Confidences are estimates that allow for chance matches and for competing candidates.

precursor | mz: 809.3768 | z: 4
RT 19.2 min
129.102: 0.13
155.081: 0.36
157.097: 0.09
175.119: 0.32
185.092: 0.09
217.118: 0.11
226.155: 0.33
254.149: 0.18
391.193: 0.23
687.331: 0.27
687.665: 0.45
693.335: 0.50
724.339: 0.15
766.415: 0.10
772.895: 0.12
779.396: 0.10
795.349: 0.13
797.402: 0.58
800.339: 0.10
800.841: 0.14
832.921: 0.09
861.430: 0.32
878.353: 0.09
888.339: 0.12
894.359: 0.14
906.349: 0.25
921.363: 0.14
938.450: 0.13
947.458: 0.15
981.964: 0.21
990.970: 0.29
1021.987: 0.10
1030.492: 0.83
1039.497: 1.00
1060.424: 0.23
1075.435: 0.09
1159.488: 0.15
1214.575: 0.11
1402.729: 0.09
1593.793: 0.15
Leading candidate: [Carbamyl]-KMEEESGAPGVPSGNGAPGPKGEGERPAQNEK (60%) or another sequence or form (40%)
Measured neutral mass: 3233.478 Da
Peak identities: y1-H2O at 129.10, int. PG at 155.08, int. GV at 157.10, int. PS at 185.09, int. PK at 226.16, int. PGV at 254.15, y15++ at 797.40, y16++ at 832.92, y17++ at 861.43, b8-NH3 at 888.34, y19-NH3++ at 938.45, y20-NH3++ at 981.96, y11 at 1214.58, y15 at 1593.79

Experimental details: Species: Homo sapiens. Fragmentation used: HCD.